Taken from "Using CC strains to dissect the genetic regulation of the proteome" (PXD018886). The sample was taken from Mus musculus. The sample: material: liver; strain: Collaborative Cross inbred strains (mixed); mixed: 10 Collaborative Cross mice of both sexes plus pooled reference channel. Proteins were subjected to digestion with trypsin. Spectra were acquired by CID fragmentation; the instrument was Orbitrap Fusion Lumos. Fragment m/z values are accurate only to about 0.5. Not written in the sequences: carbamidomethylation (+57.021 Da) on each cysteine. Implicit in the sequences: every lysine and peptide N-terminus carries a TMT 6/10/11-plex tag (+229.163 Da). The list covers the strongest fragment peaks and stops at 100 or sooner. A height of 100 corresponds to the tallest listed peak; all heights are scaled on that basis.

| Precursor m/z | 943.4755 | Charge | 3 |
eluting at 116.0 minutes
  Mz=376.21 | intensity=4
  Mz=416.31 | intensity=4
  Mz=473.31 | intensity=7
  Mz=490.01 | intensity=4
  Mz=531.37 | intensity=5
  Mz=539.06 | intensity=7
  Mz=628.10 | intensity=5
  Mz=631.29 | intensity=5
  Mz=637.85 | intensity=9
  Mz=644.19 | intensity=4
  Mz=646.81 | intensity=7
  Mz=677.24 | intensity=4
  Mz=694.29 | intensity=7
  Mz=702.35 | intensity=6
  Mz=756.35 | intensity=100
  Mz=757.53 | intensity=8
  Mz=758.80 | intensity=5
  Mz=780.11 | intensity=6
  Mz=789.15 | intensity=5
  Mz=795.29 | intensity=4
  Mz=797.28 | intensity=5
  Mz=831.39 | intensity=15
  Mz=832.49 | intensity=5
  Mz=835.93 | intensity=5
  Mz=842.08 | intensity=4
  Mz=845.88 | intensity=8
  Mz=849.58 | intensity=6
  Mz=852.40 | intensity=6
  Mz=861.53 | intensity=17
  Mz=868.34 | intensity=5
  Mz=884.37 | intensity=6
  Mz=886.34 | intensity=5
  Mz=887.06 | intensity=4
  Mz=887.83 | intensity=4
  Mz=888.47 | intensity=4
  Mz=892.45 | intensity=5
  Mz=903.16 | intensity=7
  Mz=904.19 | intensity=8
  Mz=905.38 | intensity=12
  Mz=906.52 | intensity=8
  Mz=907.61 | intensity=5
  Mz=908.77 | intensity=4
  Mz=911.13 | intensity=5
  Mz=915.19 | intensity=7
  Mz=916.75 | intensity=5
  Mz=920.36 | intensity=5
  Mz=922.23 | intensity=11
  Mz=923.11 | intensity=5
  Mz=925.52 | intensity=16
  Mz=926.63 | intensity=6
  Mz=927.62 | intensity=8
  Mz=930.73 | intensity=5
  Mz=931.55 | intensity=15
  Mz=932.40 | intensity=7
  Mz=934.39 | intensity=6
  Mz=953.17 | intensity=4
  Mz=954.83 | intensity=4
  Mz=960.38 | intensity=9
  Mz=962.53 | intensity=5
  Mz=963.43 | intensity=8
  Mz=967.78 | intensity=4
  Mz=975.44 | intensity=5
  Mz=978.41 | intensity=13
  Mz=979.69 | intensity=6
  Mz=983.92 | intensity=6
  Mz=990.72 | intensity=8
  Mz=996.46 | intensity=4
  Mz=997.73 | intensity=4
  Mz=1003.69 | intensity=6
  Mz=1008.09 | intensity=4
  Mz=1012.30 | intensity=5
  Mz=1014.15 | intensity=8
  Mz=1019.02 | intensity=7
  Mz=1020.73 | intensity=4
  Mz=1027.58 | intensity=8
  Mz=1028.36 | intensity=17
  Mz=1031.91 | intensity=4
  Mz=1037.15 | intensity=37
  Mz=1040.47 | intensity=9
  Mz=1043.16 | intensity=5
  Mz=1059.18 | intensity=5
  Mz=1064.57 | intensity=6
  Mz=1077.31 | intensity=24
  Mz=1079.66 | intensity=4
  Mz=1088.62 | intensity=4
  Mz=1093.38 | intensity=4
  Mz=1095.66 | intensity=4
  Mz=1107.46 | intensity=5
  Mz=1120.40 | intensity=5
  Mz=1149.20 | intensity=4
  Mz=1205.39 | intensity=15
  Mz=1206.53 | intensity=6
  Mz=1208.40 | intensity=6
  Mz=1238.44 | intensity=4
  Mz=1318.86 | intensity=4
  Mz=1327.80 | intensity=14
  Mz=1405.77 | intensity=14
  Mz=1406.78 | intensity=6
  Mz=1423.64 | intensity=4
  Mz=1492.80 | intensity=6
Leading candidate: NSSLAEFVQSLSQTM[Oxidation]GFPQDQIR (prob. 0.99)
Modifications: oxidation on M15; Monoisotopic mass: 2827.4013 Da; Precursor mass error: +1.2 ppm; Matched intensity: 36%; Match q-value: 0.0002; Source protein: Ubiquitin carboxyl-terminal hydrolase 7 (Usp7, Q6A4J8); Protein's organism: Mus musculus; Residues the ladder does not order: N1-L4, V8-L11, P18-I22
Peak annotations: b4 (631.29) | b5 (702.35) | y6 (756.35) | y6 M+1 (757.53) | b6 (831.39) | b6 M+1 (832.49) | b14²⁺ (861.53) | y7-NH3 (886.34) | y8 (960.38) | b16²⁺ (963.43) | b7 (978.41) | b17²⁺ (1037.15) | y9 (1107.46) | y10 (1208.40) | b22²⁺ (1327.80) | b11 (1405.77) | b11 M+1 (1406.78) | y12 (1423.64) | b12 (1492.80)